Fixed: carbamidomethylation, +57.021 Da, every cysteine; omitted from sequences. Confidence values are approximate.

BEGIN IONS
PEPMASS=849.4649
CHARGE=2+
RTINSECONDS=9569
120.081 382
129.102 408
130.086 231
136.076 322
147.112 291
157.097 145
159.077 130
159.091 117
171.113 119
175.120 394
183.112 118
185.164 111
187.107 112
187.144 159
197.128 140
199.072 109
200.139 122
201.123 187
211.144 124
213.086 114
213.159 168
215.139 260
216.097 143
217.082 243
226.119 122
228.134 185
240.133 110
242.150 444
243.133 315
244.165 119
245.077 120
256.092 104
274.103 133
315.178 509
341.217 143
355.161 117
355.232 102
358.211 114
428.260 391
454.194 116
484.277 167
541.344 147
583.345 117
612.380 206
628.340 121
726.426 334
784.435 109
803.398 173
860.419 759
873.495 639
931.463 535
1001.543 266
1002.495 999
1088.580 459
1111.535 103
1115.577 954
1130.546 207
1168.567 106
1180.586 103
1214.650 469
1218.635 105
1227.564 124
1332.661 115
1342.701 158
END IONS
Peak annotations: y1 +R = 175.120 | y7 = 803.398 | y8 +G = 860.419 | y9 +A = 931.463 | y10 +A = 1002.495 | y11 +I = 1115.577 | y12 +V = 1214.650 | y13 +Q = 1342.701 | b2 +EL = 243.133 | b4 +LQ = 484.277 | b5 +V = 583.345 | y3-H2O = 315.178 | a2 = 215.139 | internal LQV = 341.217 | internal LLQ = 355.232
Proposed sequence: ELLQVIAAGNVQEASR [98%]
Chemical formula: C72H124N22O25 | Calculated monoisotopic mass: 1696.9108 Da | Mass error: +2.6 ppm | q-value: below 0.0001 | Protein: Ankyrin repeat and MYND domain-containing protein 2 (ankmy2a, Q803N0) | Taxon: Danio rerio | Residues whose order the peaks leave open: E1-L2, N10-S15

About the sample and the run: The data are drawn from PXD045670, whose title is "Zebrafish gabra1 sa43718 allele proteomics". The sample was prepared from Danio rerio. TCA precipitation, PreOmics iST tryptic digestion, C18 nanoLC (180 min gradient), Q Exactive Plus DDA top10 positive mode, label-free spectral counts. Recorded for this sample: material: whole brain homogenate. Proteins were digested with trypsin.